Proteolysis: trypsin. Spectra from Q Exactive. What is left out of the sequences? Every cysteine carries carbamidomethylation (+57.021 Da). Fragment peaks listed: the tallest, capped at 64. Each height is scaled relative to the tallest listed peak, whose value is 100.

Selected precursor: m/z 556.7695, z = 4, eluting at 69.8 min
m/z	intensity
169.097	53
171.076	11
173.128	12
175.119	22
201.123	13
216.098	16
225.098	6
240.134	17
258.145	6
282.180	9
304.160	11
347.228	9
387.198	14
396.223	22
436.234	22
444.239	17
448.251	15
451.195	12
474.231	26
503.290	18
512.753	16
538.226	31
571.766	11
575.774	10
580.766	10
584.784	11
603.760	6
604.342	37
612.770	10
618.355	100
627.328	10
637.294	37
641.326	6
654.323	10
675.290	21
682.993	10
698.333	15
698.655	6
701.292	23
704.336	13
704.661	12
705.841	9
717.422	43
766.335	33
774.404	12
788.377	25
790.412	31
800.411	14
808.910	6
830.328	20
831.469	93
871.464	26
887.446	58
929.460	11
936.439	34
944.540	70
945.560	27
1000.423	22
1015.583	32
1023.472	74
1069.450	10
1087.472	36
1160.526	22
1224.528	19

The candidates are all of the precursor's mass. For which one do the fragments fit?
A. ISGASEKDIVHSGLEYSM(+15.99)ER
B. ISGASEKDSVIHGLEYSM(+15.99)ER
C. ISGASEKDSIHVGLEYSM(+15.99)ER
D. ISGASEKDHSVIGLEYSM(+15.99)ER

Choice A (ISGASEKDIVHSGLEYSM(+15.99)ER). b and y ions matched in the spectrum: 16 for A, 13 for B, 13 for C and 13 for D.

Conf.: 99%
Identified fragments:
a2 173.128
y1 175.119
b2 201.123
internal-SGA 216.098
b3-18 240.134
b3 258.145
y2 304.160
y3-64 387.198
y3 451.195
y4-64 474.231
y4 538.226
y10-64^2+ 580.766
y10-18^2+ 603.760
y10^2+ 612.770
y5-64 637.294
b13^2+ 641.326
y5 701.292
y19^3+ 704.336
y6-64 766.335
b8 788.377
y6 830.328
b17^2+ 887.446
y8-64 936.439
y8 1000.423
y9-64 1023.472
y9-18 1069.450
y9 1087.472
y10-64 1160.526
y10 1224.528